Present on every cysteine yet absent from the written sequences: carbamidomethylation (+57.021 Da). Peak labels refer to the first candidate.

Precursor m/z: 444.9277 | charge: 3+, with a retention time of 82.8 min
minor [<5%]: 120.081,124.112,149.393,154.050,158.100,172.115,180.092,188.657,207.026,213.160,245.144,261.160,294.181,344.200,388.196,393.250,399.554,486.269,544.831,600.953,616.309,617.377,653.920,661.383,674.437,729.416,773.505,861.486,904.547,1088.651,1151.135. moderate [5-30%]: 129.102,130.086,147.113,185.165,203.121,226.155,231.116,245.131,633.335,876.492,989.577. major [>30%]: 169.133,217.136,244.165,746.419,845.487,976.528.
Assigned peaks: {"y1": 147.113, "y2": 244.165, "y7": 876.492, "y8": 989.577, "y9": 1088.651, "y9++": 544.831, "b2": 245.131, "b3": 344.200, "y1-H2O": 129.102, "y1-NH3": 130.086, "y2-H2O": 226.155, "a2": 217.136, "int(VI-CO)": 185.165, "int(MV-CO)": 203.121, "int(VI)": 213.160, "int(MV)": 231.116, "int(IF)": 261.160, "int(TRID)": 486.269, "F immonium": 120.081}
Peptide matches:
#1 IMVIFTRIDPK (high, 99%)
Modified residues: none; Theoretical neutral mass: 1331.7635 Da; Precursor error: -1.7 ppm; Matched intensity: 56%; From protein: Protein 4.1 homolog isoform X1 (LOC113494423, A0A7E5VJS5); Species: Trichoplusia ni; Order taken from the database: I1-M2, F5-D9

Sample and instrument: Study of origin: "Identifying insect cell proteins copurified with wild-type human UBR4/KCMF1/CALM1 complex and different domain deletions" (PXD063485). Sampled organism(s): Trichoplusia ni. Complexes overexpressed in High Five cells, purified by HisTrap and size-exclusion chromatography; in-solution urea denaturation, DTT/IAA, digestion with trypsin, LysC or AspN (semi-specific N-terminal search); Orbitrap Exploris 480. The sample: strain: High Five cells; material: purified recombinant human UBR4/KCMF1/CALM1 complex with copurified insect proteins; extract: HisTrap affinity and size-exclusion purification. Protease used: trypsin. Spectra were recorded on Orbitrap Exploris 480 using HCD fragmentation.